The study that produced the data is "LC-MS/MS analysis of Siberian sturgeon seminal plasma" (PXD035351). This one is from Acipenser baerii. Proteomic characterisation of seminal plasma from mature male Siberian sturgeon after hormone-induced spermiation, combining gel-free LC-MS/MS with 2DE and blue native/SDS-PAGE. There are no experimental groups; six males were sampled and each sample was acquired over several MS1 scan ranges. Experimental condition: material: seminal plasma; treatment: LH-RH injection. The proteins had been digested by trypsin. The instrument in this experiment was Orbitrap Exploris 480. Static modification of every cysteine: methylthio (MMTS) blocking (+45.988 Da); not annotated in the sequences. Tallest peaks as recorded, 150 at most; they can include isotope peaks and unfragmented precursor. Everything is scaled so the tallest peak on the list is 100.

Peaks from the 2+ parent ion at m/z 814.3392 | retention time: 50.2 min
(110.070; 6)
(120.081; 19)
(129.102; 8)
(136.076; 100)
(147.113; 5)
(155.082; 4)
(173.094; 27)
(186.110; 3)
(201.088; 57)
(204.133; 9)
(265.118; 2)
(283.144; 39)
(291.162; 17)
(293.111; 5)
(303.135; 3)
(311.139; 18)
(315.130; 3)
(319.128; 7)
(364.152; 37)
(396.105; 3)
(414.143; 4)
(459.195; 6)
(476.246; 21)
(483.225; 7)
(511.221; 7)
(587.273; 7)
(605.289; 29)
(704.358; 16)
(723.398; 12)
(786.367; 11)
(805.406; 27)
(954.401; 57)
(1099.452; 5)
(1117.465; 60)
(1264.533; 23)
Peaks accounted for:
* 147.113 = y1 +K
* 204.133 = y2 +G
* 476.246 = y5 +NAS
* 605.289 = y6 +E
* 704.358 = y7 +V
* 805.406 = y8 +T
* 954.401 = y9 +C
* 1117.465 = y10 +Y
* 1264.533 = y11 +F
* 201.088 = b2 +AE
* 364.152 = b3 +Y
* 511.221 = b4 +F
* 129.102 = y1-H2O
* 587.273 = y6-H2O
* 1099.452 = y10-H2O
* 173.094 = a2
* 483.225 = a4
* 265.118 = int EY-CO
* 283.144 = int YF-CO
* 293.111 = int EY
* 311.139 = int YF
* 315.130 = int ENA
* 120.081 = immonium F
* 136.076 = immonium Y
Best hit: AEYFYCTVENASGK
Conf.: 99%
Mods: only the fixed ones | Formula: C71H102N16O24S2 | Precursor mass error: -3.4 ppm | Intensity explained: 88% | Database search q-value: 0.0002